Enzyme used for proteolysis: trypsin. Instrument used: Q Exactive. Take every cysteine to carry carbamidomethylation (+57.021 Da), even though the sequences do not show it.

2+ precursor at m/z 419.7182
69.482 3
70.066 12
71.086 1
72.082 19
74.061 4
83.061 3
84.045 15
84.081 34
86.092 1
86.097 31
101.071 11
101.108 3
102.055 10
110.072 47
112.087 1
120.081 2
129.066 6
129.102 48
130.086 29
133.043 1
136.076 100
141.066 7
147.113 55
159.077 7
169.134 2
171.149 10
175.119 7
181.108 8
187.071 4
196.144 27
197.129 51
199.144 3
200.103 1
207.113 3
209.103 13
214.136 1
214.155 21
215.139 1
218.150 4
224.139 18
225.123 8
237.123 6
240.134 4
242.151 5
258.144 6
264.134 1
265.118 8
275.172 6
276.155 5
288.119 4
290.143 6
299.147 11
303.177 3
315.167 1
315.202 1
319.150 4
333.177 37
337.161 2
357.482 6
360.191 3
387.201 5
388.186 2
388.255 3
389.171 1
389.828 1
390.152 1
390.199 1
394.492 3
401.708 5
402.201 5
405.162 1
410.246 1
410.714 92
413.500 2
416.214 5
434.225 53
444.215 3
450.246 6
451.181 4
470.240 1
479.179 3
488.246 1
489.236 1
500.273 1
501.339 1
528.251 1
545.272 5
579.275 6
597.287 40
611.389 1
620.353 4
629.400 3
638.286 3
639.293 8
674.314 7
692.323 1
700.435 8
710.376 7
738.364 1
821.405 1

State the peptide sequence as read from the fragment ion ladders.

In neutral form, the 2+ precursor at m/z 419.7182 has a mass of 837.422 Da.

y series, reading in from the C-terminus, initial value water plus a proton (19.018):
y1 147.113: +128.095 = K
y2 276.155: +129.042 = E
y3 333.177: +57.022 = G
y4 434.225: +101.048 = T
y5 597.287: +163.062 = Y
y6 710.376: +113.089 = L/I
Spacing between the final y ion and MH+: 128.05 = Q

In the b series, reading runs from the N-terminus and begins at a proton (1.007):
b2 242.151: +241.144 = a mass that would fit L/I + Q
b ion 692.323: +450.172 = a gap (residues unknown)
From the last b ion to the whole peptide (MH+ - H2O): 128.10 = K

The peptide in the match is QLYTGEK, at 837.423 Da by calculation. The mass differences alone cannot distinguish L from I.

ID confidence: 0.99
Marked peaks:
136.076	Y immonium
410.714	parent-H2O++
147.113	y1+
434.225	y4+
129.102	y1-H2O+
597.287	y5+
333.177	y3+
84.081	K-NH3 immonium
86.097	L/I immonium
130.086	y1-NH3+
214.155	a2+
224.139	b2-H2O+
84.045	E-H2O immonium
209.103	y4-NH3++
101.071	a1+
299.147	y5++
102.055	E immonium
265.118	internal-YT
225.123	b2-NH3+
674.314	b6-H2O+
141.066	internal-TG-H2O
710.376	y6+
159.077	internal-TG
237.123	internal-YT-CO
258.144	y2-H2O+
290.143	y5-H2O++
579.275	y5-H2O+
242.151	b2+
545.272	b5-H2O+
387.201	b3-H2O+
276.155	y2+
416.214	y4-H2O+
187.071	internal-GE
74.061	T immonium
451.181	internal-YTGE
288.119	internal-TGE
101.108	K immonium
388.186	b3-NH3+
315.167	y3-H2O+
489.236	b4-NH3+
488.246	b4-H2O+
692.323	b6+
Another precursor seems to contribute: HAQILGAK (2+, m/z 419.25): y2+ 218.150, y3+ 275.172, b3+ 337.161, y4+ 388.255, b4+ 450.246, y5+ 501.339, b6+ 620.353, y6+ 629.400, y7+ 700.435